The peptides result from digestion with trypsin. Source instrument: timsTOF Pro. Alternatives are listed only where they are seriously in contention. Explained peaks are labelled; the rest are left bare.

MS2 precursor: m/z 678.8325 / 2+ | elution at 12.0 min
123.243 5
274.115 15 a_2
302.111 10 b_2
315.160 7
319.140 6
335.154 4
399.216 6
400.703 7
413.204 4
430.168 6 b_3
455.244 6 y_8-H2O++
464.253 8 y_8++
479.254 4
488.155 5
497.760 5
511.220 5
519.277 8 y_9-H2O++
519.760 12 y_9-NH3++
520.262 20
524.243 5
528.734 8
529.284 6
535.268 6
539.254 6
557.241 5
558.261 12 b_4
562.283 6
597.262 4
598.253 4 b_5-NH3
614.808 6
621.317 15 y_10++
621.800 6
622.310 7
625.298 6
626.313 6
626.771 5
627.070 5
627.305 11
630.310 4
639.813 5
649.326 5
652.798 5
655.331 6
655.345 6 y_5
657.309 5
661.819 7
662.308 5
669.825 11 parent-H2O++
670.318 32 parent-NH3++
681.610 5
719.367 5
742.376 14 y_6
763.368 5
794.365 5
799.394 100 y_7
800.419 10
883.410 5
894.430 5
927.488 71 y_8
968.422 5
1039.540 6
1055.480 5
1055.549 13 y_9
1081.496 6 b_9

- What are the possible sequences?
  DWQKGSHELTR (99%)

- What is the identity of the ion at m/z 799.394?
  mz=799.394; ion=y_7; description=the last 7 residues (GSHELTR), charge 1+

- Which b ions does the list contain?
  b2, b3, b4 and b9.

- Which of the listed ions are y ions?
  y5, y6, y7, y8, y9 and y10.